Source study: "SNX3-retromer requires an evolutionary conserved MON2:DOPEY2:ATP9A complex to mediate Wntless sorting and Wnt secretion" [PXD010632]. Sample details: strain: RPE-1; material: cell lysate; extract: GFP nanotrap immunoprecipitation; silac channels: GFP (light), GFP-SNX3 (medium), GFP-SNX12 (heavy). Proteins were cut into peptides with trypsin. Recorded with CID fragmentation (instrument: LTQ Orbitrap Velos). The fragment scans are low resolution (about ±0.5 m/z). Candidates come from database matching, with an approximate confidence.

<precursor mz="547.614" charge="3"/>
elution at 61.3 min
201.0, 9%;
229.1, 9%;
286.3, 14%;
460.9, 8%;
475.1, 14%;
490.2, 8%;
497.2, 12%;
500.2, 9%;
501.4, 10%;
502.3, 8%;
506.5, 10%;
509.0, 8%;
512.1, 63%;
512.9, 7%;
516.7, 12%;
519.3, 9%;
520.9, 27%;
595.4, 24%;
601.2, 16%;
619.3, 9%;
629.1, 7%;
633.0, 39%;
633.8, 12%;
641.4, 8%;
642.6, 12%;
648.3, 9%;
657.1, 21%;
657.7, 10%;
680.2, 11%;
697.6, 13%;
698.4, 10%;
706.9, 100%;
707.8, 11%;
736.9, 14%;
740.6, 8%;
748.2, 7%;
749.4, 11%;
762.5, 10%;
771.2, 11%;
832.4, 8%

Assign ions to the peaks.
286.3 y2 +TR[Label:13C(6)15N(4)], 500.2 y4 +VD, 601.2 y5 +T, 748.2 y6 +F, 629.1 y10 2+, 657.7 y11 2+ +G, 706.9 y12 2+ +V, 229.1 b2 +VE, 520.9 b9 2+, 619.3 b6-NH3, 201.0 a2 or y3 2+, 512.1 b9-H2O 2+ or b9-NH3 2+

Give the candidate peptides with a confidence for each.
VEVGK[Label:13C(6)15N(2)]DQEFTVDTR[Label:13C(6)15N(4)]
Probability correct: 99%

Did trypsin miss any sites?
No missed cleavages.

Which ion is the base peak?
That peak, m/z 706.9, is y12 2+: the last 12 residues (VGKDQEFTVDTR), charge 2+.